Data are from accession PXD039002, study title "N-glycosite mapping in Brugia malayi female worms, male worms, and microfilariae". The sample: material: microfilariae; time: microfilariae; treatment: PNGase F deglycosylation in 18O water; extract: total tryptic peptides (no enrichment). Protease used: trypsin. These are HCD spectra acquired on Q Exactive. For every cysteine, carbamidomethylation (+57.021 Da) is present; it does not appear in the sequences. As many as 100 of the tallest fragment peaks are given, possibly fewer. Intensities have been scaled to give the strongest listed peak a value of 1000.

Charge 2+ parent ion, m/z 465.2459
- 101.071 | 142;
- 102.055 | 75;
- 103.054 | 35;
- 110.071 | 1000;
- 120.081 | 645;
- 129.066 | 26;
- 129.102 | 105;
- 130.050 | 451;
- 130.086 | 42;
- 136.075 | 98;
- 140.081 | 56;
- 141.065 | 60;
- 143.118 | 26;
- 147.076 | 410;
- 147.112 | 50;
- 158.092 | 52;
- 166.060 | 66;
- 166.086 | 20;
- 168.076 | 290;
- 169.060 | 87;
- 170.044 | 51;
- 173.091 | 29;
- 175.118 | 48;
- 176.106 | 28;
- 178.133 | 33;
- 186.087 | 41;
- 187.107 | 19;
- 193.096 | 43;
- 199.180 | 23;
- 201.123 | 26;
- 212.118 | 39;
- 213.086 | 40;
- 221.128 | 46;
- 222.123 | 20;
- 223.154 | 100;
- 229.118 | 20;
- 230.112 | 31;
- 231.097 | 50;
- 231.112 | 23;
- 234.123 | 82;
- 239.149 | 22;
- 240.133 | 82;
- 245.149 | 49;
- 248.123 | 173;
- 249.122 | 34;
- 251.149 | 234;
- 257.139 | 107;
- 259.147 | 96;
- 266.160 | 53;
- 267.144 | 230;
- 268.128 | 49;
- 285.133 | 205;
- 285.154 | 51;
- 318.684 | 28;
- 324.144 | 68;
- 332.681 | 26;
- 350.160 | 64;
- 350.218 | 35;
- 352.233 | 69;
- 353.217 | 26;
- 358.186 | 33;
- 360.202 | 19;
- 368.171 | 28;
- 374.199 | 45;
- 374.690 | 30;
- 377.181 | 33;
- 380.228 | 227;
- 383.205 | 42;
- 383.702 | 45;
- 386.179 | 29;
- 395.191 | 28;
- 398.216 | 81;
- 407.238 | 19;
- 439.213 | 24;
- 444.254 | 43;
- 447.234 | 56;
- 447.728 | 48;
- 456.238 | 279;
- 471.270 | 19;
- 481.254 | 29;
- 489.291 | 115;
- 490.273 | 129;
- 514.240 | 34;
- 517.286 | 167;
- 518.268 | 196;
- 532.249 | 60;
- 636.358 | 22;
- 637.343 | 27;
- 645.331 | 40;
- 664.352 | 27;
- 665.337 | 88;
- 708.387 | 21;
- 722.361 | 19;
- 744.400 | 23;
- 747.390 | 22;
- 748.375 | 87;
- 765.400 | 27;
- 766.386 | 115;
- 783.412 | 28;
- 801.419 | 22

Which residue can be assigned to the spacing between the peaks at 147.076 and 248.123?
Here the gap is 101.047, a match for threonine (T) with its residue mass of 101.048.

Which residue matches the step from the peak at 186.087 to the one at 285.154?
Gap of 99.067 observed, consistent with residue mass 99.068 for valine (V).

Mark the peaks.
m/z 101.071: a(1)
m/z 110.071: immonium H
m/z 120.081: immonium F
m/z 129.066: y(1)-H2O
m/z 130.050: y(1)-NH3
m/z 147.076: y(1)
m/z 158.092: a(2)
m/z 168.076: b(2)-H2O
m/z 169.060: b(2)-NH3
m/z 186.087: b(2)
m/z 221.128: int(FT-CO)
m/z 223.154: int(LH-CO)
m/z 230.112: y(2)-H2O
m/z 231.097: y(2)-NH3
m/z 231.112: int(FT-H2O)
m/z 248.123: y(2)
m/z 249.122: int(FT)
m/z 251.149: int(LH)
m/z 257.139: int(HF-CO)
m/z 259.147: b(5)-H2O^2
m/z 267.144: b(3)-H2O
m/z 268.128: b(3)-NH3
m/z 285.133: int(HF)
m/z 285.154: b(3)
m/z 332.681: b(6)-H2O^2
m/z 350.218: int(VLH)
m/z 368.171: int(HFT-H2O)
m/z 377.181: y(3)-H2O
m/z 380.228: b(4)-H2O
m/z 383.205: b(7)-H2O^2
m/z 386.179: int(HFT)
m/z 395.191: y(3)
m/z 398.216: int(LHF)
m/z 407.238: int(GVLH)
m/z 456.238: p-H2O^2
m/z 514.240: y(4)-H2O
m/z 517.286: b(5)-H2O
m/z 518.268: b(5)-NH3
m/z 532.249: y(4)
m/z 645.331: y(5)
m/z 664.352: b(6)-H2O
m/z 665.337: b(6)-NH3
m/z 744.400: y(6)
m/z 765.400: b(7)-H2O
m/z 766.386: b(7)-NH3
m/z 783.412: b(7)
m/z 801.419: y(7)

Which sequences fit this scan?
QGVLHFTQ, probability 99%

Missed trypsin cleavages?
No missed cleavages.

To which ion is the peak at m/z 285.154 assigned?
The signal at m/z 285.154 is annotated b(3): the first 3 residues (QGV), charge 1+.

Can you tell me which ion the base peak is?
m/z 110.071 is labelled immonium H, which refers to the immonium ion of histidine.